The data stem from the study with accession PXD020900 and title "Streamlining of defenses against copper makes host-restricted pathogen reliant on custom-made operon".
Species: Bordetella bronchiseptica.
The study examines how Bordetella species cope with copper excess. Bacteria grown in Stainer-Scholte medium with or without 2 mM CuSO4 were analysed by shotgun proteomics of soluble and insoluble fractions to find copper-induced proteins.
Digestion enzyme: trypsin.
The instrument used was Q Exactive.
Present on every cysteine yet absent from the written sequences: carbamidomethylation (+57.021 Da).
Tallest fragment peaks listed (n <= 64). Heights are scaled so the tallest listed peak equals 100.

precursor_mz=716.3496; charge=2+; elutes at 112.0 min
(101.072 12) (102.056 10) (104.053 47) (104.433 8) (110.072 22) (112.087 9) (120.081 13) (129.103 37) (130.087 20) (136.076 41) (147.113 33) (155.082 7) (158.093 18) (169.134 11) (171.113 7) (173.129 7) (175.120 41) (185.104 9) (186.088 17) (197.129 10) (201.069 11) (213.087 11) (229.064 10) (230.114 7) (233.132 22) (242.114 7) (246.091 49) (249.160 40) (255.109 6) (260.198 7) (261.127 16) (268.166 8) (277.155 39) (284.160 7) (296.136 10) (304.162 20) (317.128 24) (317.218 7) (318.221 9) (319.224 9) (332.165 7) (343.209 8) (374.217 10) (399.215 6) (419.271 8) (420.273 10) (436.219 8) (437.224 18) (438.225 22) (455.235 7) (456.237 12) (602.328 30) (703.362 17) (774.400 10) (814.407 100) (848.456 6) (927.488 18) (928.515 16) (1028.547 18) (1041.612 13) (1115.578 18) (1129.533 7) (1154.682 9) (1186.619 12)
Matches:
#1 MNASTLPDVEQAR, probability 99%
Modified residues: none; Formula: C58H98N18O22S; Theoretical neutral mass: 1430.6824 Da; Error: +1.6 ppm; Matched intensity: 39%; Cleavages seen: 8 of 12; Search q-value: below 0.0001; Protein's organism: Bordetella bronchiseptica; Precursor neutral mass: 1430.685 Da
Fragment ions:
101.072	imm(Q)
102.056	imm(E)
104.053	imm(M)
112.087	imm(R-NH3)
158.093	y1-NH3
175.120	y1
229.064	b2-NH3
246.091	b2
317.128	b3
374.217	y3
602.328	y5
814.407	y7
927.488	y8
1028.547	y9
1115.578	y10
1186.619	y11